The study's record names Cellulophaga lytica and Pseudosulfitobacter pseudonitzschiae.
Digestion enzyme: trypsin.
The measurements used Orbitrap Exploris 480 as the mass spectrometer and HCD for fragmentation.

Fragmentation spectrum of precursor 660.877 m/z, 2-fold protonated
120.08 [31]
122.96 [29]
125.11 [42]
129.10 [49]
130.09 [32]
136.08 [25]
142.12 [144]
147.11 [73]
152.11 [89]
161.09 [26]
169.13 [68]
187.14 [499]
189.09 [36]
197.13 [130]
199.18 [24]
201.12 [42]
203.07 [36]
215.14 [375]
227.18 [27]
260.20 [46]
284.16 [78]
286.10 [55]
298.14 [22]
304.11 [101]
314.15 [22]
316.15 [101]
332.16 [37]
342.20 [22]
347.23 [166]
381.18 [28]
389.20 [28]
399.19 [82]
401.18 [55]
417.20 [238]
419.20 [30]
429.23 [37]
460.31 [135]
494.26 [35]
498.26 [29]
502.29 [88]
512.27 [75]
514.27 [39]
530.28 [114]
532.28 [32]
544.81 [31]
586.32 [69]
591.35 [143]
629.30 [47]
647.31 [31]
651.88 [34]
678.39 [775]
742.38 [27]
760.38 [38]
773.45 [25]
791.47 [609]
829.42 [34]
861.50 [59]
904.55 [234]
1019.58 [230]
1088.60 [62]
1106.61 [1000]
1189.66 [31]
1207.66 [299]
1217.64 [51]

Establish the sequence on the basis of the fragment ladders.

Precursor m/z 660.877 at 2+ works out to 1319.739 Da neutral mass.

From a start of water plus a proton (19.018), the y ions read from the C-terminal end:
y1 147.11: +128.09 = K
y2 260.20: +113.09 = L/I
y3 347.23: +87.03 = S
y4 460.31: +113.08 = L/I
y5 591.35: +131.04 = M
y6 678.39: +87.04 = S
y7 791.47: +113.08 = L/I
y8 904.55: +113.08 = L/I
y9 1019.58: +115.03 = D
y10 1106.61: +87.03 = S
y11 1207.66: +101.05 = T
From the end of the y ladder to the whole peptide (MH+): 113.09 = L/I

b series, N-terminal residue first, counted from a proton (1.007):
b2 215.14: +214.13 = a mass that would fit L/I + T
b4 417.20: +202.06 = a mass that would fit A + M, or C + V, or D + S
b5 530.28: +113.08 = L/I

Peptide: LTSDLISMLSLK | calculated mass: 1319.737 Da. Note that the steps do not separate L from I.

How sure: very high
Peak assignments: 1106.61 = y10, 678.39 = y6, 791.47 = y7, 187.14 = a2, 215.14 = b2, 1207.66 = y11, 417.20 = b4, 904.55 = y8, 1019.58 = y9, 347.23 = y3, 591.35 = y5, 460.31 = y4, 197.13 = b2-H2O, 530.28 = b5, 316.15 = internal SDL, 304.11 = internal TSD, 502.29 = a5, 399.19 = b4-H2O, 284.16 = b3-H2O, 512.27 = b5-H2O, 147.11 = y1, 1088.60 = y10-H2O, 286.10 = internal TSD-H2O, 129.10 = y1-H2O, 260.20 = y2, 201.12 = internal IS, 332.16 = internal ISM, 429.23 = internal SDLI, 203.07 = internal SD, 189.09 = internal TS, 130.09 = y1-NH3, 544.81 = y10-H2O++, 1189.66 = y11-H2O, 419.20 = internal SMLS, 227.18 = internal LI, 161.09 = internal TS-CO, 199.18 = internal LI-CO, 342.20 = internal DLI, 298.14 = internal SDL-H2O, 314.15 = internal ISM-H2O